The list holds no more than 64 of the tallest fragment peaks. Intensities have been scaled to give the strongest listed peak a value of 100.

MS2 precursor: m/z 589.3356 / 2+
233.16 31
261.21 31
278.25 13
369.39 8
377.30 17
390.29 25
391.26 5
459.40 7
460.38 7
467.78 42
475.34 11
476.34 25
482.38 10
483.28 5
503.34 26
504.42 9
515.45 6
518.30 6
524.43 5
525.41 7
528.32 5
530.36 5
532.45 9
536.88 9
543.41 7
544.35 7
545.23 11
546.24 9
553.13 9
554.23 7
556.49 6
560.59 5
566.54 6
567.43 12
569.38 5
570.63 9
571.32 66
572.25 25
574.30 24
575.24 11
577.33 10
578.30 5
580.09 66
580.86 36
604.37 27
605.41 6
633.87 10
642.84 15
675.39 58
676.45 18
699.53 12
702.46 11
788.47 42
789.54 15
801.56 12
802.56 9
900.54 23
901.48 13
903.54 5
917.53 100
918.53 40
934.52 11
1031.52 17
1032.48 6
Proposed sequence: LFELAQVVMK
ID confidence: 99%
Modifications: none | Formula: C55H92N12O14S | Precursor mass error: -0.9 ppm | Matched intensity: 61% | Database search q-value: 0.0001 | Residues whose order the peaks leave open: L1-F2
Peak labels:
233.16 31 a2
261.21 31 b2
278.25 13 y2
369.39 8 ?
377.30 17 y3
390.29 25 b3
391.26 5 b3 isotope
459.40 7 ?
460.38 7 ?
467.78 42 ?
475.34 11 a4
476.34 25 y4
482.38 10 ?
483.28 5 ?
503.34 26 b4
504.42 9 b4 isotope
515.45 6 ?
518.30 6 ?
524.43 5 ?
525.41 7 ?
528.32 5 ?
530.36 5 ?
532.45 9 ?
536.88 9 ?
543.41 7 ?
544.35 7 ?
545.23 11 ?
546.24 9 ?
553.13 9 ?
554.23 7 ?
556.49 6 ?
560.59 5 ?
566.54 6 ?
567.43 12 ?
569.38 5 ?
570.63 9 ?
571.32 66 ?
572.25 25 ?
574.30 24 b5
575.24 11 b5 isotope
577.33 10 ?
578.30 5 ?
580.09 66 prec-H2O 2+
580.86 36 ?
604.37 27 y5
605.41 6 y5 isotope
633.87 10 ?
642.84 15 ?
675.39 58 y6
676.45 18 y6 isotope
699.53 12 ?
702.46 11 b6
788.47 42 y7
789.54 15 y7 isotope
801.56 12 b7
802.56 9 ?
900.54 23 b8
901.48 13 b8 isotope
903.54 5 ?
917.53 100 y8
918.53 40 y8 isotope
934.52 11 ?
1031.52 17 b9
1032.48 6 b9 isotope

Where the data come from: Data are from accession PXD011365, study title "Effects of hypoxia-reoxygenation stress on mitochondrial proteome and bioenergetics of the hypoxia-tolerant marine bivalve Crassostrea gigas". The sample material stems from Magallana gigas. Recorded for this sample: material: gill mitochondria; extract: phosphoprotein-enriched mitochondrial proteins. Enzymatic digestion was performed using trypsin. The fragment scans are low resolution (about ±0.5 m/z).